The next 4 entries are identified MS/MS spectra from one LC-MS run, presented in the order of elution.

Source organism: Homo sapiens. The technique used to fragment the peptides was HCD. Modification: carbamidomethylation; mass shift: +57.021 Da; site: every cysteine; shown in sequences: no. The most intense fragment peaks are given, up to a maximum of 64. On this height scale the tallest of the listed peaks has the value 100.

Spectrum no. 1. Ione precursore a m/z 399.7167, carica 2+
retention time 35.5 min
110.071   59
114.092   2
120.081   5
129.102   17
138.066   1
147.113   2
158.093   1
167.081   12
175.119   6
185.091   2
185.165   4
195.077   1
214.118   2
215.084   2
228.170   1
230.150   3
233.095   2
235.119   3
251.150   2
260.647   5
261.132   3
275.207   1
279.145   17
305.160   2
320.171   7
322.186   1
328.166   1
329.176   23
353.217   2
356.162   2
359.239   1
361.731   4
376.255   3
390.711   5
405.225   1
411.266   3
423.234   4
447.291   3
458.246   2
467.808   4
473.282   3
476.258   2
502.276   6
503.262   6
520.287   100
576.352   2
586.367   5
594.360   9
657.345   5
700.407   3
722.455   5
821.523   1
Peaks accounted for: y1 +R (175.119), y2 +F (322.186), y3 +T (423.234), y4 +P (520.287), y4++ (260.647), y5 +H (657.345), y5++ (329.176), b2 +(+42.01)-VH (279.145), y1-NH3 (158.093), y2-NH3 (305.160), y3-H2O (405.225), y4-H2O (502.276), y4-NH3 (503.262), y5-H2O++ (320.171), b2-H2O (261.132), a1 (114.092), a2 (251.150), p-H2O++ (390.711), internal-HP (235.119), Imm-H (110.071), Imm-F (120.081)
Likeliest peptide: (+42.01)-VHPTFR
How sure: secure
Theoretical neutral mass: 797.4184 Da
Precursor mass error: +0.5 ppm
Intensity explained: 71%

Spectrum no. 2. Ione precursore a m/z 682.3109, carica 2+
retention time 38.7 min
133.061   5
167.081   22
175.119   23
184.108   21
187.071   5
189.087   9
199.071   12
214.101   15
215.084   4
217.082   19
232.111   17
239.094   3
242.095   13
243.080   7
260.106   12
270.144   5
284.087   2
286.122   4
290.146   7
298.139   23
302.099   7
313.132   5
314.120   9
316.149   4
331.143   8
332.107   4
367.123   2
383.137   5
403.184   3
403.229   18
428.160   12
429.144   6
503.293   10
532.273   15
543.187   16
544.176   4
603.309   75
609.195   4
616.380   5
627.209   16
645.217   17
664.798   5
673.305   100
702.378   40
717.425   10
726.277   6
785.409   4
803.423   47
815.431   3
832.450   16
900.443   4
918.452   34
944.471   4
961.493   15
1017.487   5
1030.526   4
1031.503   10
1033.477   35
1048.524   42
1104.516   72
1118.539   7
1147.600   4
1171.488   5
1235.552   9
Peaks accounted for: y1 +R (175.119), y2 +D (290.146), y3 +L (403.229), y4 +E (532.273), y5 +A (603.309), y6 +V (702.378), y7 +T (803.423), y8 +D (918.452), y9 +D (1033.477), y10 +A (1104.516), y11 +M (1235.552), b2 +QM (260.106), b3 +A (331.143), y7-H2O (785.409), y8-H2O (900.443), b2-H2O (242.095), b2-NH3 (243.080), b3-H2O (313.132), b3-NH3 (314.120), b4-H2O (428.160), b4-NH3 (429.144), b5-H2O (543.187), b5-NH3 (544.176), b6-NH3 (645.217), b11-H2O (1171.488), a2 (232.111), p-H2O++ (673.305), internal-AD (187.071), internal-DT-CO (189.087), internal-DT-H2O (199.071), internal-DT (217.082), internal-DTV-H2O (298.139), internal-ADD (302.099), internal-DTV (316.149), internal-DDT (332.107)
Likeliest peptide: QMADDTVAELDR
How sure: secure
Theoretical neutral mass: 1362.6085 Da
Precursor mass error: -1.0 ppm
Intensity explained: 73%

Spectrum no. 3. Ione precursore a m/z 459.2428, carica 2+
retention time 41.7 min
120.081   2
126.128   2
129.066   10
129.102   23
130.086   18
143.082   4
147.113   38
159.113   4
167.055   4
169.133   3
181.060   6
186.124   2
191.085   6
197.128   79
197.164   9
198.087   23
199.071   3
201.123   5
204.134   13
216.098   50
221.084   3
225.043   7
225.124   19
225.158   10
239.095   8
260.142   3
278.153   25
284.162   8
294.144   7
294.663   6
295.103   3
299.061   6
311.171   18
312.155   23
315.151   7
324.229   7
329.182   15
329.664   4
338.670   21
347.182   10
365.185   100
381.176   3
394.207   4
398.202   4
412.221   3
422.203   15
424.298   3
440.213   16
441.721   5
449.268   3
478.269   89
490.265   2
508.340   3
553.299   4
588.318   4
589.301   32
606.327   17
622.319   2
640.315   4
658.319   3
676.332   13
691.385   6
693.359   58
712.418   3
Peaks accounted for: y1 +K (147.113), y2 +M (278.153), y3 +S (365.185), y4 +I (478.269), y5 +Q (606.327), y6 +S (693.359), y6++ (347.182), b2 +(-17.03)-QI (225.124), b3 +S (312.155), b4 +Q (440.213), b5 +I (553.299), y1-H2O (129.102), y1-NH3 (130.086), y2-H2O (260.142), y5-H2O (588.318), y5-NH3 (589.301), y5-H2O++ (294.663), y6-NH3 (676.332), y6-NH3++ (338.670), b3-H2O (294.144), b4-H2O (422.203), b6-H2O (622.319), a2 (197.128), a3 (284.162), a4 (412.221), internal-SQ-H2O (198.087), internal-IS (201.123), internal-SQ (216.098), internal-ISQ-H2O (311.171), internal-ISQ (329.182)
Likeliest peptide: (-17.03)-QISQISMK
How sure: secure
Theoretical neutral mass: 916.4688 Da
Precursor mass error: +2.4 ppm
Intensity explained: 82%

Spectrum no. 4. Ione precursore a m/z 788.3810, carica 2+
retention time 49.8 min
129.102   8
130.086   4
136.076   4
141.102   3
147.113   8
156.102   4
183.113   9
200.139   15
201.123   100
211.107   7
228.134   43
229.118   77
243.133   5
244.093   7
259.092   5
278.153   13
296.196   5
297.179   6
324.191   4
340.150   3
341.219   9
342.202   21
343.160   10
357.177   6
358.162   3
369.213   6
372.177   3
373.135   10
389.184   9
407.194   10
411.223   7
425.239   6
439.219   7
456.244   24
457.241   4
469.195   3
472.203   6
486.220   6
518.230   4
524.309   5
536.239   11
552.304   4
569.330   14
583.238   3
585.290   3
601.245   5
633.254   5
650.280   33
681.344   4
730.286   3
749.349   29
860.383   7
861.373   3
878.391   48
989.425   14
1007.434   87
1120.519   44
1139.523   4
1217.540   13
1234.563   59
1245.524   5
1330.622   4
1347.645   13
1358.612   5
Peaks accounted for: y1 +K (147.113), y2 +M (278.153), y3 +E (407.194), y4 +E (536.239), y5 +N (650.280), y6 +V (749.349), y7 +E (878.391), y8 +E (1007.434), y9 +L (1120.519), y10 +N (1234.563), y11 +I (1347.645), b2 +DI (229.118), b3 +I (342.202), b4 +N (456.244), b5 +L (569.330), y1-H2O (129.102), y1-NH3 (130.086), y3-H2O (389.184), y4-H2O (518.230), y5-NH3 (633.254), y7-H2O (860.383), y7-NH3 (861.373), y8-H2O (989.425), y10-NH3 (1217.540), y11-NH3 (1330.622), b2-H2O (211.107), b3-H2O (324.191), b4-NH3 (439.219), b5-NH3 (552.304), b6-NH3 (681.344), a2 (201.123), internal-IN-CO (200.139), internal-IN (228.134), internal-LE (243.133), internal-NE (244.093), internal-EE (259.092), internal-EEV-H2O (340.150), internal-IIN (341.219), internal-EVN (343.160), internal-NLE (357.177), internal-EEV (358.162), internal-LEE (372.177), internal-NEE (373.135), internal-EEVN (472.203), internal-NLEE (486.220)
Likeliest peptide: DIINLEEVNEEMK
How sure: secure
Theoretical neutral mass: 1574.7498 Da
Precursor mass error: -1.5 ppm
Intensity explained: 90%